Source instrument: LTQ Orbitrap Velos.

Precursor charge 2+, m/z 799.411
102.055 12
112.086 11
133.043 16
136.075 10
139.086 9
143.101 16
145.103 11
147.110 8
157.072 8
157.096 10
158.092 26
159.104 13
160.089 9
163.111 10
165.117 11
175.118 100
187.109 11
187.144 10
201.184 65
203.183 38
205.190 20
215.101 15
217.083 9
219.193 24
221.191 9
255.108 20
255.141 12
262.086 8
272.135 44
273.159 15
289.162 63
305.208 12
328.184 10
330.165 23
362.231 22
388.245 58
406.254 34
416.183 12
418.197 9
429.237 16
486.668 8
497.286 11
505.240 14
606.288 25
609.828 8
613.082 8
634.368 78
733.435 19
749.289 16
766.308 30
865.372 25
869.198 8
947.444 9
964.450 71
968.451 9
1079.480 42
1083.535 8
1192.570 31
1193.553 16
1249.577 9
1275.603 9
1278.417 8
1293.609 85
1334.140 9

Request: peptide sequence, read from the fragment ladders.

The neutral mass is 1596.807 Da for the 2+ precursor at m/z 799.411.

y ladder, starting at 19.018 for water plus a proton, read from the C-terminus:
y1 175.118: +156.100 = R
y2 289.162: +114.044 = N
y3 418.197: +129.035 = E
y4 505.240: +87.043 = S
y5 606.288: +101.048 = T
y6 766.308: +160.020 = C(+57.02)
y7 865.372: +99.064 = V
y8 964.450: +99.078 = V
y9 1079.480: +115.030 = D
y10 1192.570: +113.090 = L/I
Gap from the last y ion to MH+: 405.24 = T with the terminal +304.21

Beginning at a proton (1.007), read the b ions from the N-terminus:
b1 406.254: +405.247 = T with the terminal +304.21
b3 634.368: +228.114 = a gap that could be D + L/I, or E + V
b4 733.435: +99.067 = V

Result: [iTRAQ8plex]-TIDVVC[Carbamidomethyl]TSENR, 1596.808 Da (calculated). The mass differences alone cannot distinguish L from I.

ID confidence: firm
Labelled peaks: 102.055 is immonium E | 112.086 is immonium R-17 | 133.043 is immonium C(cam) | 158.092 is y(1)-17 | 175.118 is y(1) | 187.109 is internal DV-28 | 215.101 is internal DV | 217.083 is internal SE | 262.086 is internal C[Carbamidomethyl]T | 272.135 is y(2)-17 | 289.162 is y(2) | 305.208 is cleaved tag | 328.184 is internal IDV | 406.254 is b(1) | 418.197 is y(3) | 505.240 is y(4) | 606.288 is y(5) | 634.368 is b(3) | 733.435 is b(4) | 749.289 is y(6)-17 | 766.308 is y(6) | 865.372 is y(7) | 947.444 is y(8)-17 | 964.450 is y(8) | 1079.480 is y(9) | 1192.570 is y(10) | 1193.553 is y(10) iso1